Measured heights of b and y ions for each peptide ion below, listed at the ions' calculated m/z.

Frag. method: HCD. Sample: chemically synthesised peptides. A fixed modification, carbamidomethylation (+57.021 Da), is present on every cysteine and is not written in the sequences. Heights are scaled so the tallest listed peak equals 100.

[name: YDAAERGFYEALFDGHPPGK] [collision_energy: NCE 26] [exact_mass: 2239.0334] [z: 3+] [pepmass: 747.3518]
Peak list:
MZ 147.113 INT 8.0 <y(1)>
MZ 279.098 INT 20.0 <b(2)>
MZ 301.187 INT 8.0 <y(3)>
MZ 350.135 INT 5.0 <b(3)>
MZ 398.240 INT 100.0 <y(4)>
MZ 427.711 INT 27.0 <y(8)^2+>
MZ 484.253 INT 12.0 <y(9)^2+>
MZ 519.772 INT 7.0 <y(10)^2+>
MZ 592.320 INT 19.0 <y(6)>
MZ 601.759 INT 30.0 <b(10)^2+>
MZ 637.278 INT 60.0 <b(11)^2+>
MZ 665.825 INT 5.0 <y(12)^2+>
MZ 693.820 INT 5.0 <b(12)^2+>
MZ 707.347 INT 49.0 <y(7)>
MZ 854.416 INT 91.0 <y(8)>
MZ 910.405 INT 24.0 <b(8)>
MZ 921.908 INT 45.0 <b(16)^2+>
MZ 945.960 INT 8.0 <y(17)^2+>
MZ 967.500 INT 34.0 <y(9)>
MZ 981.479 INT 26.0 <y(18)^2+>
MZ 1038.992 INT 8.0 <y(19)^2+>
MZ 1273.548 INT 42.0 <b(11)>
$$$$

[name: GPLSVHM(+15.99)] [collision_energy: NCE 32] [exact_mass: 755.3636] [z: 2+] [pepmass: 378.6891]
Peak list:
MZ 155.081 INT 84.0 <b(2)>
MZ 166.053 INT 38.0 <y(1)>
MZ 268.166 INT 4.0 <b(3)>
MZ 303.112 INT 100.0 <y(2)>
MZ 350.178 INT 10.0 <y(6)^2+>
MZ 402.181 INT 15.0 <y(3)>
MZ 489.213 INT 42.0 <y(4)>
MZ 602.297 INT 36.0 <y(5)>
$$$$

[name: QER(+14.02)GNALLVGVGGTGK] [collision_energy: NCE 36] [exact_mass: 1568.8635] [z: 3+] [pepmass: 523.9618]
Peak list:
MZ 147.113 INT 5.0 <y(1)>
MZ 204.134 INT 15.0 <y(2)>
MZ 300.148 INT 4.0 <b(5)^2+>
MZ 305.182 INT 14.0 <y(3)>
MZ 335.667 INT 19.0 <b(6)^2+>
MZ 337.695 INT 1.0 <y(8)^2+>
MZ 362.203 INT 13.0 <y(4)>
MZ 392.209 INT 7.0 <b(7)^2+>
MZ 419.225 INT 51.0 <y(5)>
MZ 428.225 INT 2.0 <b(3)>
MZ 448.751 INT 2.0 <b(8)^2+>
MZ 486.298 INT 1.0 <y(11)^2+>
MZ 518.293 INT 18.0 <y(6)>
MZ 575.315 INT 100.0 <y(7)>
MZ 599.290 INT 9.0 <b(5)>
MZ 670.327 INT 70.0 <b(6)>
MZ 674.383 INT 51.0 <y(8)>
MZ 712.386 INT 1.0 <b(15)^2+>
MZ 783.411 INT 71.0 <b(7)>
MZ 787.467 INT 21.0 <y(9)>
MZ 896.495 INT 35.0 <b(8)>
MZ 1052.585 INT 2.0 <b(10)>
$$$$

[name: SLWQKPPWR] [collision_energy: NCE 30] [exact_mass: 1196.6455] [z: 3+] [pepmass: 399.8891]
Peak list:
MZ 175.119 INT 8.0 <y(1)>
MZ 201.123 INT 9.0 <b(2)>
MZ 278.156 INT 15.0 <y(4)^2+>
MZ 342.203 INT 4.0 <y(5)^2+>
MZ 361.198 INT 3.0 <y(2)>
MZ 406.232 INT 2.0 <y(6)^2+>
MZ 458.251 INT 16.0 <y(3)>
MZ 499.272 INT 9.0 <y(7)^2+>
MZ 555.304 INT 100.0 <y(4)>
MZ 683.399 INT 34.0 <y(5)>
MZ 811.457 INT 8.0 <y(6)>
$$$$

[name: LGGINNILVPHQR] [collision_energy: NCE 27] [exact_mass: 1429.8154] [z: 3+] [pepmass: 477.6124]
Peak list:
MZ 171.113 INT 12.0 <b(2)>
MZ 175.119 INT 3.0 <y(1)>
MZ 220.622 INT 2.0 <y(3)^2+>
MZ 228.134 INT 10.0 <b(3)>
MZ 269.148 INT 18.0 <y(4)^2+>
MZ 303.178 INT 3.0 <y(2)>
MZ 318.682 INT 5.0 <y(5)^2+>
MZ 341.218 INT 2.0 <b(4)>
MZ 375.224 INT 2.0 <y(6)^2+>
MZ 431.767 INT 1.0 <y(7)^2+>
MZ 440.236 INT 4.0 <y(3)>
MZ 455.261 INT 5.0 <b(5)>
MZ 488.788 INT 2.0 <y(8)^2+>
MZ 537.289 INT 100.0 <y(4)>
MZ 545.809 INT 10.0 <y(9)^2+>
MZ 569.304 INT 12.0 <b(6)>
MZ 602.352 INT 1.0 <y(10)^2+>
MZ 630.862 INT 5.0 <y(11)^2+>
MZ 636.358 INT 25.0 <y(5)>
MZ 659.373 INT 20.0 <y(12)^2+>
MZ 682.388 INT 12.0 <b(7)>
MZ 749.442 INT 36.0 <y(6)>
MZ 795.472 INT 5.0 <b(8)>
MZ 862.526 INT 4.0 <y(7)>
MZ 976.569 INT 2.0 <y(8)>
MZ 1090.612 INT 1.0 <y(9)>
$$$$

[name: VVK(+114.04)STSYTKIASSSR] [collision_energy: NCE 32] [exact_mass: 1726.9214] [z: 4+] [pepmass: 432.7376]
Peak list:
MZ 175.119 INT 7.0 <y(1)>
MZ 199.144 INT 14.0 <b(2)>
MZ 221.145 INT 3.0 <b(3)^2+>
MZ 262.151 INT 5.0 <y(2)>
MZ 338.186 INT 1.0 <y(9)^3+>
MZ 349.183 INT 12.0 <y(3)>
MZ 370.205 INT 2.0 <b(9)^3+>
MZ 374.719 INT 12.0 <y(7)^2+>
MZ 425.243 INT 13.0 <y(8)^2+>
MZ 436.215 INT 37.0 <y(4)>
MZ 441.282 INT 3.0 <b(3)>
MZ 506.775 INT 14.0 <y(9)^2+>
MZ 507.252 INT 100.0 <y(5)>
MZ 510.602 INT 2.0 <y(13)^3+>
MZ 528.314 INT 1.0 <b(4)>
MZ 543.625 INT 1.0 <y(14)^3+>
MZ 550.291 INT 21.0 <y(10)^2+>
MZ 600.815 INT 9.0 <y(11)^2+>
MZ 620.336 INT 82.0 <y(6)>
MZ 644.331 INT 24.0 <y(12)^2+>
MZ 748.431 INT 23.0 <y(7)>
MZ 765.400 INT 2.0 <y(13)^2+>
MZ 849.479 INT 15.0 <y(8)>
MZ 1012.542 INT 2.0 <y(9)>
MZ 1099.574 INT 2.0 <y(10)>
$$$$

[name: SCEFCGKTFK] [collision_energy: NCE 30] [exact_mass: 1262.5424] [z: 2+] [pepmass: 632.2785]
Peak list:
MZ 147.113 INT 34.0 <y(1)>
MZ 248.070 INT 63.0 <b(2)>
MZ 294.181 INT 19.0 <y(2)>
MZ 377.113 INT 44.0 <b(3)>
MZ 395.229 INT 19.0 <y(3)>
MZ 508.747 INT 5.0 <y(8)^2+>
MZ 524.181 INT 10.0 <b(4)>
MZ 580.345 INT 37.0 <y(5)>
MZ 588.762 INT 37.0 <y(9)^2+>
MZ 684.212 INT 5.0 <b(5)>
MZ 740.376 INT 64.0 <y(6)>
MZ 887.444 INT 84.0 <y(7)>
MZ 970.376 INT 13.0 <b(8)>
MZ 1016.487 INT 100.0 <y(8)>
$$$$

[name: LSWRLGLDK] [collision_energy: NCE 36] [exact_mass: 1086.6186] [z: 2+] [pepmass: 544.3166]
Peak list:
MZ 147.113 INT 100.0 <y(1)>
MZ 201.123 INT 14.1 <b(2)>
MZ 262.140 INT 41.3 <y(2)>
MZ 357.208 INT 3.3 <b(6)^2+>
MZ 432.245 INT 9.8 <y(4)>
MZ 444.259 INT 15.2 <y(7)^2+>
MZ 487.775 INT 46.7 <y(8)^2+>
MZ 543.304 INT 17.4 <b(4)>
MZ 545.329 INT 7.6 <y(5)>
MZ 656.388 INT 3.3 <b(5)>
MZ 701.430 INT 12.0 <y(6)>
MZ 713.409 INT 27.2 <b(6)>
MZ 826.493 INT 37.0 <b(7)>
MZ 887.510 INT 48.9 <y(7)>
MZ 941.520 INT 81.5 <b(8)>
MZ 974.542 INT 88.0 <y(8)>
$$$$

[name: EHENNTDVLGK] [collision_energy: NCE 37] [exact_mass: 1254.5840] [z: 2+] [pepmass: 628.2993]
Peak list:
MZ 147.113 INT 26.0 <y(1)>
MZ 204.134 INT 100.0 <y(2)>
MZ 267.109 INT 76.0 <b(2)>
MZ 317.218 INT 48.0 <y(3)>
MZ 363.146 INT 3.0 <b(6)^2+>
MZ 396.151 INT 25.0 <b(3)>
MZ 416.287 INT 20.0 <y(4)>
MZ 420.660 INT 2.0 <b(7)^2+>
MZ 510.194 INT 7.0 <b(4)>
MZ 531.314 INT 8.0 <y(5)>
MZ 563.778 INT 14.0 <y(10)^2+>
MZ 624.237 INT 6.0 <b(5)>
MZ 632.361 INT 7.0 <y(6)>
MZ 725.285 INT 3.0 <b(6)>
MZ 746.404 INT 6.0 <y(7)>
MZ 840.312 INT 26.0 <b(7)>
MZ 860.447 INT 13.0 <y(8)>
MZ 939.380 INT 13.0 <b(8)>
MZ 989.490 INT 18.0 <y(9)>
MZ 1052.464 INT 2.0 <b(9)>
$$$$

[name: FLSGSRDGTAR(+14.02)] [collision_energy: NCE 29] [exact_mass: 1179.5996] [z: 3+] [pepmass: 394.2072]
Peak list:
MZ 189.135 INT 6.0 <y(1)>
MZ 261.160 INT 3.0 <b(2)>
MZ 388.704 INT 1.0 <y(7)^2+>
MZ 417.215 INT 6.0 <y(8)^2+>
MZ 418.241 INT 5.0 <y(4)>
MZ 460.731 INT 100.0 <y(9)^2+>
MZ 461.225 INT 19.0 <b(9)^2+>
MZ 517.273 INT 27.0 <y(10)^2+>
MZ 533.268 INT 4.0 <y(5)>
$$$$

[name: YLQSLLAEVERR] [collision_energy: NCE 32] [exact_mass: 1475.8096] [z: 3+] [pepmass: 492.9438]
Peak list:
MZ 166.114 INT 1.0 <y(2)^2+>
MZ 175.119 INT 10.0 <y(1)>
MZ 277.155 INT 9.0 <b(2)>
MZ 280.169 INT 2.0 <y(4)^2+>
MZ 331.220 INT 9.0 <y(2)>
MZ 380.209 INT 5.0 <y(6)^2+>
MZ 405.213 INT 1.0 <b(3)>
MZ 436.751 INT 11.0 <y(7)^2+>
MZ 493.293 INT 12.0 <y(8)^2+>
MZ 536.809 INT 47.0 <y(9)^2+>
MZ 559.331 INT 3.0 <y(4)>
MZ 600.838 INT 100.0 <y(10)^2+>
MZ 657.380 INT 34.0 <y(11)^2+>
MZ 688.374 INT 2.0 <y(5)>
MZ 759.411 INT 3.0 <y(6)>
MZ 872.495 INT 3.0 <y(7)>
$$$$

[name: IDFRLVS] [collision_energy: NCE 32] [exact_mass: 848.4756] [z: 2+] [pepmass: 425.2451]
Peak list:
MZ 106.050 INT 7.0 <y(1)>
MZ 205.118 INT 2.0 <y(2)>
MZ 229.118 INT 8.0 <b(2)>
MZ 266.648 INT 3.0 <b(4)^2+>
MZ 474.303 INT 5.0 <y(4)>
MZ 532.288 INT 23.0 <b(4)>
MZ 621.372 INT 71.0 <y(5)>
MZ 645.372 INT 11.0 <b(5)>
MZ 736.399 INT 100.0 <y(6)>
MZ 744.440 INT 4.0 <b(6)>
$$$$

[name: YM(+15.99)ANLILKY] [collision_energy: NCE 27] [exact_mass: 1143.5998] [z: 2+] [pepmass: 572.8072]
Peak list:
MZ 182.081 INT 23.0 <y(1)>
MZ 310.176 INT 70.0 <y(2)>
MZ 311.106 INT 43.0 <b(2)>
MZ 382.143 INT 10.0 <b(3)>
MZ 423.260 INT 33.0 <y(3)>
MZ 482.270 INT 4.0 <b(8)^2+>
MZ 491.276 INT 13.0 <y(8)^2+>
MZ 496.186 INT 9.0 <b(4)>
MZ 536.344 INT 17.0 <y(4)>
MZ 609.270 INT 23.0 <b(5)>
MZ 649.428 INT 7.0 <y(5)>
MZ 722.354 INT 30.0 <b(6)>
MZ 763.471 INT 17.0 <y(6)>
MZ 834.508 INT 100.0 <y(7)>
MZ 963.533 INT 4.0 <b(8)>
MZ 981.544 INT 25.0 <y(8)>
$$$$